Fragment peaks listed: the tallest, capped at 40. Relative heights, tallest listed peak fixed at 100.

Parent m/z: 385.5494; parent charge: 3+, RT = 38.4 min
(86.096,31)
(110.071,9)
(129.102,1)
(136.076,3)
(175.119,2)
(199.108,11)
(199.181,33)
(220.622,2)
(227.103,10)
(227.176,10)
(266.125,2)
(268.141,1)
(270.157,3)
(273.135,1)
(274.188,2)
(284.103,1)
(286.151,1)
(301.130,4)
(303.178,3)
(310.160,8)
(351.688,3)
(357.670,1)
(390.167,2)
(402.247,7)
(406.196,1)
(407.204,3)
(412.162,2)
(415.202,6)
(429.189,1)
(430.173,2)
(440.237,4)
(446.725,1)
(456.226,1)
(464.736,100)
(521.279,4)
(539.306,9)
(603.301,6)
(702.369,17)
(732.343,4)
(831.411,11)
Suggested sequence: LLPEYHQRV [0.99]
Calculated mass: 1153.6244 Da; Bond coverage: 7 of 8; Source protein: Superkiller complex protein 2 (SKIC2, Q15477); Organism: Homo sapiens; Neutral mass: 1153.626 Da; Residues the ladder does not order: R8-V9
What each peak is: 274.188 y2 | 402.247 y3 | 539.306 y4 | 270.157 y4^2 | 702.369 y5 | 351.688 y5^2 | 831.411 y6 | 464.736 y7^2 | 310.160 y7^3 | 521.279 y8^2 | 227.176 b2 | 407.204 y6-H2O^2 | 456.226 y7-NH3^2 | 199.181 a2 | 199.108 internal-PE-CO | 227.103 internal-PE | 266.125 internal-HQ | 273.135 internal-YH-CO | 301.130 internal-YH | 390.167 internal-PEY | 412.162 internal-EYH-H2O | 429.189 internal-YHQ | 430.173 internal-EYH | 86.096 imm L/I | 110.071 imm H | 136.076 imm Y

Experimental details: In terms of species, the sample is from Homo sapiens. The sample: run type: fraction series; strain: SK-N-MC expressing HLA-A*02:01; material: cells; health: Ewing sarcoma; treatment: interferon gamma; dose: 100 IU/mL; time: 24 h; extract: HLA class I peptides (bb7.2 immunoprecipitation); fraction: 5. Keep in mind that nobody digested this sample with a protease before measuring it. Fragment spectra were generated by HCD and measured on Orbitrap Fusion.